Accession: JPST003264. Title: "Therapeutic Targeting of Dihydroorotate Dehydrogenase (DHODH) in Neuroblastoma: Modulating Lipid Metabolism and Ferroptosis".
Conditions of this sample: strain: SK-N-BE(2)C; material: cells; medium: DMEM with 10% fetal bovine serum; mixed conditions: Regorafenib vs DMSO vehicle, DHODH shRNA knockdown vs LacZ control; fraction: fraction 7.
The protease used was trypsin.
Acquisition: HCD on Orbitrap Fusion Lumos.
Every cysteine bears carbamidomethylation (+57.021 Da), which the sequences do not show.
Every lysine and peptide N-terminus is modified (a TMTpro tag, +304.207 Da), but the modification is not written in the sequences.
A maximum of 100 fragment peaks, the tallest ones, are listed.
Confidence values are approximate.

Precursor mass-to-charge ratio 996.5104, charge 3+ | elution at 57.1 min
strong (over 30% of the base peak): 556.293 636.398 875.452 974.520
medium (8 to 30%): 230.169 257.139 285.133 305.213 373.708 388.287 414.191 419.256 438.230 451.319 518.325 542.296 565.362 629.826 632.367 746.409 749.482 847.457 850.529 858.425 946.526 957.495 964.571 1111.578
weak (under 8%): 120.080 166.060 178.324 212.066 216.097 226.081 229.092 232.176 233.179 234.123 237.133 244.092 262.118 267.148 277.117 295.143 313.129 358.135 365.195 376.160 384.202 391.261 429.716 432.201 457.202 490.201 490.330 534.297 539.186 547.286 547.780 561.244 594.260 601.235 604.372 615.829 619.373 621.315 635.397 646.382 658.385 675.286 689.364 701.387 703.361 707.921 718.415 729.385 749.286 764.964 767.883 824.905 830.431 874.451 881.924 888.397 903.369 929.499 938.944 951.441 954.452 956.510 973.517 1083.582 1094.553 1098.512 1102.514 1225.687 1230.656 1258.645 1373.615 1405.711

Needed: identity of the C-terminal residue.
K, lysine.

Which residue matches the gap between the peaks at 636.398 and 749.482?
gap=113.084; residue=leucine or isoleucine (L/I); residue mass=113.084

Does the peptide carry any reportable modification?
No, none.

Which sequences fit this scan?
1. NVNNEVHFFENNNFNTIANK - high, 99%

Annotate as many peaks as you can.
m/z 120.08: Imm-F
m/z 216.10: internal-NT
m/z 226.08: internal-NE-H2O
m/z 229.09: internal-NN
m/z 234.12: internal-NF-CO
m/z 237.13: internal-VH
m/z 244.09: internal-NE
m/z 257.14: internal-HF-CO
m/z 262.12: internal-NF
m/z 267.15: internal-FF-CO
m/z 277.12: internal-FE
m/z 285.13: internal-HF
m/z 295.14: internal-FF
m/z 305.21: tag ion
m/z 358.14: internal-NNE
m/z 376.16: internal-NNF
m/z 384.20: internal-VHF
m/z 391.26: a1
m/z 419.26: b1
m/z 432.20: internal-HFF
m/z 451.32: y1
m/z 457.20: internal-VNNE
m/z 490.20: internal-NNNF
m/z 490.33: a2
m/z 518.33: b2
m/z 547.29: b7-H2O²⁺
m/z 547.78: b7-NH3²⁺
m/z 556.29: b7²⁺
m/z 561.24: internal-HFFE
m/z 565.36: y2
m/z 604.37: a3
m/z 619.37: y3-NH3
m/z 621.32: b8-NH3²⁺
m/z 629.83: b8²⁺
m/z 632.37: b3
m/z 636.40: y3
m/z 703.36: b9²⁺
m/z 718.42: a4
m/z 729.39: b4-NH3
m/z 746.41: b4
m/z 749.48: y4
m/z 767.88: b10²⁺
m/z 824.91: b11²⁺
m/z 847.46: a5
m/z 850.53: y5
m/z 858.43: b5-NH3
m/z 875.45: b5
m/z 881.92: b12²⁺
m/z 938.94: b13²⁺
m/z 946.53: a6
m/z 956.51: b6-H2O
m/z 957.50: b6-NH3
m/z 964.57: y6
m/z 974.52: b6
m/z 1083.58: a7
m/z 1094.55: b7-NH3
m/z 1111.58: b7
m/z 1225.69: y8
m/z 1230.66: a8
m/z 1258.65: b8
m/z 1405.71: b9

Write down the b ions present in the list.
b1, b2, b3, b4, b5, b6, b7, b8, b9, b10, b11, b12 and b13.

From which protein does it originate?
Eukaryotic translation initiation factor 2A (EIF2A, Q9BY44), residues 145 to 164.

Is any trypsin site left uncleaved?
No missed cleavages.